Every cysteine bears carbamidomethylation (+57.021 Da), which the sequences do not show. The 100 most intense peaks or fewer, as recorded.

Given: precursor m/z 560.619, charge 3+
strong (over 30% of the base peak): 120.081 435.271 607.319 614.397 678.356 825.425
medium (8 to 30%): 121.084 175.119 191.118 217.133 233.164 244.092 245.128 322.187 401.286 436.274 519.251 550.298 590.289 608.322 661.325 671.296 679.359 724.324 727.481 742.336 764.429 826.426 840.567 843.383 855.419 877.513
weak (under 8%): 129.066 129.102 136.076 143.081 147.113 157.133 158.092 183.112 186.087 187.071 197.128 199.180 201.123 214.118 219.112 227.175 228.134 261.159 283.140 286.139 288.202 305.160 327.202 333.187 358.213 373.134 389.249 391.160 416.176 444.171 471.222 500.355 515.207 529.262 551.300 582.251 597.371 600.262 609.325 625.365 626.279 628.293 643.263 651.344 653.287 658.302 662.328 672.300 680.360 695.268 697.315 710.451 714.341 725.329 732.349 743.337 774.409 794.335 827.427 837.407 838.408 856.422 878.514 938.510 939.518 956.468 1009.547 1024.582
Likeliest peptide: AGVGGEEAALFAGDLFR (prob. 99%)
Calculated mass: 1678.8315 Da
Cleavages seen: 13 of 16
Organism: Coprothermobacter proteolyticus
Observed mass: 1678.835 Da
Residues whose order the peaks leave open: A1-G2, G4-E6
Fragment matches:
- y1, 175.12
- y2, 322.19
- y3, 435.27
- y4, 550.30
- y5, 607.32
- y6, 678.36
- y7, 825.43
- y8, 938.51
- y9, 1009.55
- b2, 129.07
- b3, 228.13
- b6, 471.22
- b7, 600.26
- b8, 671.30
- b9, 742.34
- b10, 855.42
- y1-NH3, 158.09
- y2-NH3, 305.16
- y5-NH3, 590.29
- y6-NH3, 661.33
- b7-H2O, 582.25
- b8-H2O, 653.29
- b9-H2O, 724.32
- b10-H2O, 837.41
- a9, 714.34
- a10, 827.43
- internal-AA, 143.08
- internal-GE, 187.07
- internal-FA-CO, 191.12
- internal-GVG, 214.12
- internal-FA, 219.11
- internal-LF-CO, 233.16
- internal-GGE, 244.09
- internal-LF, 261.16
- internal-GDL, 286.14
- internal-GGEE, 373.13
- internal-FAGD, 391.16
- immonium F, 120.08
- immonium F isotope, 121.08
- y3 isotope, 436.27
- y4 isotope, 551.30
- y5 isotope, 608.32
- y5 2nd isotope, 609.33
- y6-NH3 isotope, 662.33
- b8 isotope, 672.30
- y6 isotope, 679.36
- y6 2nd isotope, 680.36
- b9-H2O isotope, 725.33
- b9 isotope, 743.34
- y7 isotope, 826.43
- b10-H2O isotope, 838.41
- b10 isotope, 856.42
- y8 isotope, 939.52

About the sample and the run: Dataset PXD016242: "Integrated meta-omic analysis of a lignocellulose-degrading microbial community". The sample: organism: SEM1b microbial consortium (Ruminiclostridium thermocellum, Coprothermobacter proteolyticus, Methanothermobacter thermautotrophicus and others); material: cells from culture; medium: spruce cellulose medium; time: 18 h. Digestion protease: trypsin. Instrument: Q Exactive, HCD.